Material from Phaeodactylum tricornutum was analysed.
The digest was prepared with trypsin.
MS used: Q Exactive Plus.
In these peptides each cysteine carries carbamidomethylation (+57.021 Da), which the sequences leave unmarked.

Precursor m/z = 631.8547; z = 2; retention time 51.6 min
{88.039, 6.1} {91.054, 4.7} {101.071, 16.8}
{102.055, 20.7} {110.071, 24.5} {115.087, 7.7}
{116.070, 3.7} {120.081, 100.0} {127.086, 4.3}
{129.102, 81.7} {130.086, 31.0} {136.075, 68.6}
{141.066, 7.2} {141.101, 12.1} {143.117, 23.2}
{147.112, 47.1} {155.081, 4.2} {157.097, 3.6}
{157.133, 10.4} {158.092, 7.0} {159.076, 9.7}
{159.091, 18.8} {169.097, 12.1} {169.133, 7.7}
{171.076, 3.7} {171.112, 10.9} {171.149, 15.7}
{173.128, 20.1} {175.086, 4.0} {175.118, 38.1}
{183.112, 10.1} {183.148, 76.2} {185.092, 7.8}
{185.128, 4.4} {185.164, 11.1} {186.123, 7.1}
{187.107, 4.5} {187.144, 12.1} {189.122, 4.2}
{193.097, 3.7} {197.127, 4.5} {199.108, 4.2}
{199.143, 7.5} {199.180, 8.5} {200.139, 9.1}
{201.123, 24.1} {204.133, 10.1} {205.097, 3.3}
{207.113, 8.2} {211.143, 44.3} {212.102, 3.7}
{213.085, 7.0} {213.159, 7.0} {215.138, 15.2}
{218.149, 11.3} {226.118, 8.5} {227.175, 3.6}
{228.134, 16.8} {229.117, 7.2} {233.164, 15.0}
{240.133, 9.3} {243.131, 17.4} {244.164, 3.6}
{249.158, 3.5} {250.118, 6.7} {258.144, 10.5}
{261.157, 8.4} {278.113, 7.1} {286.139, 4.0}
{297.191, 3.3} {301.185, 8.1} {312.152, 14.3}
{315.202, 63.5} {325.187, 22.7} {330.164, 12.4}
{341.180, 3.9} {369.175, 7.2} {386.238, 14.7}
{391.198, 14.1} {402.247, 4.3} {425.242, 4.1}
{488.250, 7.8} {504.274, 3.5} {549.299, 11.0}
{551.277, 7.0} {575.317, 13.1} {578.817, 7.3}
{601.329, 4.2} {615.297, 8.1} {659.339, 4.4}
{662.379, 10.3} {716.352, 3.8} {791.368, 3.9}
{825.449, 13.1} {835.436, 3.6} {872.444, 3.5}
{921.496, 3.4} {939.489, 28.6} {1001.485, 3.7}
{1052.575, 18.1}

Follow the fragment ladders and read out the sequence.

Neutral precursor mass: 1261.695 Da, from m/z 631.8547 at charge 2+.

y ions, from the C-terminus, starting at water plus a proton (19.018):
y1 147.112: +128.094 = K
y2 218.149: +71.037 = A
y3 315.202: +97.053 = P
y4 386.238: +71.036 = A
y5 549.299: +163.061 = Y
y6 662.379: +113.080 = L/I
y7 825.449: +163.070 = Y
y8 939.489: +114.040 = N
y9 1052.575: +113.086 = L/I
From the final y ion to the full peptide (MH+): 210.13 = tentatively L/I + P, order unknown

Starting from a proton (1.007), the b series reads from the N-terminus:
b2 211.143: +210.136 = tentatively L/I + P, order unknown
b(n) 601.329: +390.186 = an unread stretch

Putting the steps together: [gap 210.136]LNYLYAPAK. This is not a full sequence. L is written for L/I.

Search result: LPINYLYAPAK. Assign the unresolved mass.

Gap 210.136 -> LP (210.137)
The whole peptide comes to 1261.707 Da, against 1261.695 measured.

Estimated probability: 90%
Peak annotations: y(1) at 147.112, y(2) at 218.149, y(3) at 315.202, y(4) at 386.238, y(5) at 549.299, y(6) at 662.379, y(7) at 825.449, y(8) at 939.489, y(9) at 1052.575, y(10)²⁺ at 575.317, b(2) at 211.143, b(5) at 601.329, y(1)-H2O at 129.102, y(1)-NH3 at 130.086, y(2)-H2O at 200.139, y(2)-NH3 at 201.123, y(3)-H2O at 297.191, a(2) at 183.148, internal APA at 240.133, internal PIN at 325.187, internal INY at 391.198, internal PINY at 488.250, imm(Y) at 136.075